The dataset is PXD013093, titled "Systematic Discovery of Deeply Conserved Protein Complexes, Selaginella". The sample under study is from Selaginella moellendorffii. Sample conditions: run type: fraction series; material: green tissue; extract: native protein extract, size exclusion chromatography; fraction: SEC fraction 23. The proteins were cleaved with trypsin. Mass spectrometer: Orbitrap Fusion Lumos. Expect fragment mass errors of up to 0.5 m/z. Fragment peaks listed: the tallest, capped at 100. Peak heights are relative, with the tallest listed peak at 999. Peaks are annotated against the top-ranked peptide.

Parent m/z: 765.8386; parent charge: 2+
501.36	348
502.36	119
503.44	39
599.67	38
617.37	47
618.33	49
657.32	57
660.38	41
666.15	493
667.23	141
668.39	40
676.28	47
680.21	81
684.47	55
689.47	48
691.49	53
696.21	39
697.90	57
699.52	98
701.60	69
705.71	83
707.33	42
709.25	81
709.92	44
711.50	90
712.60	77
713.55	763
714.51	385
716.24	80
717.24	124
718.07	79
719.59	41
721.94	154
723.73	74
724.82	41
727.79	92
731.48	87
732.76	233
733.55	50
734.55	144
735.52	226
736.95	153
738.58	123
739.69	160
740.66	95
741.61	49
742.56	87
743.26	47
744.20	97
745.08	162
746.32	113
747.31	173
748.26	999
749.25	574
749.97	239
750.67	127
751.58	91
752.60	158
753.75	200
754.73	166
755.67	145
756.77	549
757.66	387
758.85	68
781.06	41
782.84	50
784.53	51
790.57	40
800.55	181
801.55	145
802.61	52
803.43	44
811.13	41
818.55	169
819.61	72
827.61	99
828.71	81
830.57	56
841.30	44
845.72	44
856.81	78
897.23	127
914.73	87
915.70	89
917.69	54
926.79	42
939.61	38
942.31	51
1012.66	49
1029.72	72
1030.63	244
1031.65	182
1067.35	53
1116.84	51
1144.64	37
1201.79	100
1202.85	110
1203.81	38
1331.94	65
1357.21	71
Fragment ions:
m/z 501.36: y4+
m/z 713.55: y6+ +PD
m/z 827.61: y7+ +N
m/z 914.73: y8+ +S
m/z 1029.72: y9+ +D
m/z 1144.64: y10+ +D
m/z 1201.79: y11+ +G
m/z 666.15: y12++ +E
m/z 617.37: b6+
m/z 818.55: b8+ +SN
m/z 915.70: b9+ +P
m/z 1030.63: b10+ +D
m/z 800.55: b8-H2O+
m/z 756.77: precursor-H2O++
m/z 714.51: y6+ M+1
m/z 819.61: b8+ M+1
m/z 1031.65: b10+ M+1
Proposed peptide: TVEGDDSNPDPTQR
Probability: 99%
Calculated monoisotopic mass: 1529.6594 Da | Bonds covered: 9 of 13 | Neutral mass: 1529.663 Da | Residues whose order the peaks leave open: T1-V2, P11-R14